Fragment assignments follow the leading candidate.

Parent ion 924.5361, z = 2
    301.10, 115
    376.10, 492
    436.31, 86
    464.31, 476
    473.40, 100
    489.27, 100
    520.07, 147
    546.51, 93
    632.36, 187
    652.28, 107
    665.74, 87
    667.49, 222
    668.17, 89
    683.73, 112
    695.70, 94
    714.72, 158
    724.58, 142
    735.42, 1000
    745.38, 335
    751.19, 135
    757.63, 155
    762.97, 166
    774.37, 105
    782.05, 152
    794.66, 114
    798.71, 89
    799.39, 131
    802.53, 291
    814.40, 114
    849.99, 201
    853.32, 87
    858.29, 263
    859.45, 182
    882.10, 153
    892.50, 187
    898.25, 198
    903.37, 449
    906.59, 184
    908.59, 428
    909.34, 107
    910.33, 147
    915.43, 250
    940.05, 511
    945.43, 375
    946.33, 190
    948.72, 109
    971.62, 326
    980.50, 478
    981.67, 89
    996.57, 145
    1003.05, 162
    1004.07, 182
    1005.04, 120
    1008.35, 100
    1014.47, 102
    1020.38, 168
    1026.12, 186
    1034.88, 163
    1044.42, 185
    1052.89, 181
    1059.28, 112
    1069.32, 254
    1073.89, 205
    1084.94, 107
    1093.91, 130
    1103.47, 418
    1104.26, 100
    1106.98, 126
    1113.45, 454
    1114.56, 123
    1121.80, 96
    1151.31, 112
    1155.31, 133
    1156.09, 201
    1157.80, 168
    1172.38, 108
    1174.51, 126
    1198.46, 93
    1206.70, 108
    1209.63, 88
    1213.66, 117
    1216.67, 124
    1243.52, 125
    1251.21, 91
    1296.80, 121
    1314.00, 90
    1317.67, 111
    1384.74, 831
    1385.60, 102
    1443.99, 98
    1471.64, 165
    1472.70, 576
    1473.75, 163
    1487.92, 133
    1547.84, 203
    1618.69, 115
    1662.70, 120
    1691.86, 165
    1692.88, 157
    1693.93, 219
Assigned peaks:
301.10: b1
376.10: y1
436.31: a2
464.31: b2
632.36: b4
735.42: y4
745.38: b5
774.37: y12++ or a6
802.53: b6
903.37: b7
915.43: precursor-H2O++
945.43: y6
946.33: y6 M+1
1103.47: y8
1113.45: b9
1114.56: b9 M+1
1216.67: y9
1384.74: y11
1385.60: y11 M+1
1472.70: b12
1473.75: b12 M+1
1547.84: y12
Peptide call: [+229.1629]-AYPAIGTPIPFDK[+229.1629]
P(correct): 99%
Competing matches: n/a
Chemical formula: C83[13C]8H140N16[15N]2O22 | Calculated mass: 1847.0599 Da | Precursor error: -1.2 ppm | Bonds covered: 8 of 12 | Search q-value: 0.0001 | Taxon: Homo sapiens | Observed mass: 1847.058 Da | Order not shown by the fragments: P3-A4, P8-I9, P10-D12

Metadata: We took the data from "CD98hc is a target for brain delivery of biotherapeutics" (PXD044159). Origin (species): Homo sapiens. Protease: trypsin. Run on Orbitrap Fusion, fragmented with CID. Expect fragment mass errors of up to 0.5 m/z.